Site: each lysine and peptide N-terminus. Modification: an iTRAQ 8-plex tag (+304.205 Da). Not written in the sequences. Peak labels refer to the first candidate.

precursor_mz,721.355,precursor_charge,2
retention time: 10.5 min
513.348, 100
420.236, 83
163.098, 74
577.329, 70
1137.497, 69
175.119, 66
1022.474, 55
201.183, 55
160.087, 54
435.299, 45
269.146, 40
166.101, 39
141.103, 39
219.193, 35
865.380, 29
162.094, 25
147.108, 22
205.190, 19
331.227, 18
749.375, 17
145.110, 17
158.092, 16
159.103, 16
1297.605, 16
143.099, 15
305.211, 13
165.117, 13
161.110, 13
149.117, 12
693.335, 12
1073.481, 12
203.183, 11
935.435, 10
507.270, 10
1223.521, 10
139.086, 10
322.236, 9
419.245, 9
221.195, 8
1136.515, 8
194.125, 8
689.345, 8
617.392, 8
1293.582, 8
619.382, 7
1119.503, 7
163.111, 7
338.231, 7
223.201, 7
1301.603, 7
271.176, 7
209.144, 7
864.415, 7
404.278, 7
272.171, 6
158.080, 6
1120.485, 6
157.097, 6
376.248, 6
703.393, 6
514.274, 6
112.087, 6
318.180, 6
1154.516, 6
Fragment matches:
y1 +R 175.119
y5 577.329
y7 +GD 749.375
y9 +GE 935.435
y10 +S 1022.474
b1 +D 420.236
b2 +S 507.270
b4 +GE 693.335
b6 +GD 865.380
b9 +TTS 1154.516
y1-NH3 158.092
y2-NH3 271.176
imm R-NH3 112.087
cleaved tag 305.211
Sequence: DSGEGDTTSLR [99%]
PTMs: only the fixed ones | Molecular formula: C50[13C]7H96N17[15N]O25 | Monoisotopic mass: 1440.6999 Da | Intensity explained: 29% | Neutral mass: 1440.695 Da

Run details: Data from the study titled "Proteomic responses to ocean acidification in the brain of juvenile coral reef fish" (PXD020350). The sample was sourced from Acanthochromis polyacanthus. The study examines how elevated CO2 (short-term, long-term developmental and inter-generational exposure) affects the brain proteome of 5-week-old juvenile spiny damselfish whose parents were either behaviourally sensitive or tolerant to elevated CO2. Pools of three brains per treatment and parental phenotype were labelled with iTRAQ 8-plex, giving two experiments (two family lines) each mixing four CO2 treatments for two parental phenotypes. Recorded for this sample: material: whole brain; time: juvenile, 5 weeks old; extract: protein, tryptic peptides, SCX fractionated; mixed channels: control and elevated CO2 (short-term, long-term, inter-generational) for sensitive and tolerant parental phenotypes. Enzyme: trypsin. Recorded on Q Exactive HF.